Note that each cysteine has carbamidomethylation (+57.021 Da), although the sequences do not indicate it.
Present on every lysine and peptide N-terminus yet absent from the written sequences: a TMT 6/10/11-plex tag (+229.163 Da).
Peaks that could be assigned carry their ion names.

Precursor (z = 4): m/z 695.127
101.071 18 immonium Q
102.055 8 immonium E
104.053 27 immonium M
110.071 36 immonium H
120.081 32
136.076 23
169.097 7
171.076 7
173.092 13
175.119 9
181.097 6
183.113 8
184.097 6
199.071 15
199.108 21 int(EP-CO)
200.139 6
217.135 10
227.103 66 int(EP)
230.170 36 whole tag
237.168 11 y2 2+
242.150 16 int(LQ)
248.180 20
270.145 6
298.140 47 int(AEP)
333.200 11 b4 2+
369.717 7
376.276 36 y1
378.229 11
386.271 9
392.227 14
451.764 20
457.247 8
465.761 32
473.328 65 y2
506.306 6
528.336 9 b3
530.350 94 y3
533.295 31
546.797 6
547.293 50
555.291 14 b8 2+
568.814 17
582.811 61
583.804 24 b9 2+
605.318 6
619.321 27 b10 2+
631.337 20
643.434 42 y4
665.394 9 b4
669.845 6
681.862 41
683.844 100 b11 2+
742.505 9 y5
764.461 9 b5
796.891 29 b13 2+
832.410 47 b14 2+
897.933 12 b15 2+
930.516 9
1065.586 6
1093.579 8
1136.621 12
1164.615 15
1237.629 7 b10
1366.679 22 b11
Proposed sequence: AQVHVSEEGAEPEAMLQVLGPK
Assignment confidence: high
Other possibilities: none found
Mods: only the fixed ones
Chemical formula: C116[13C]8H203N29[15N]2O38S
Calculated monoisotopic mass: 2776.4835 Da
Organism: Canis lupus
Observed mass: 2776.479 Da

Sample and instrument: Sample species: Canis lupus. Serum proteomes of dogs were compared across four groups: healthy controls, idiopathic epilepsy with antiepileptic medication, idiopathic epilepsy without medication, and structural epilepsy. Samples were labeled with TMT six-plex and pooled with an internal standard. Sample details: material: serum. Peptides were produced with trypsin as the protease. Note that the instrument was Q Exactive.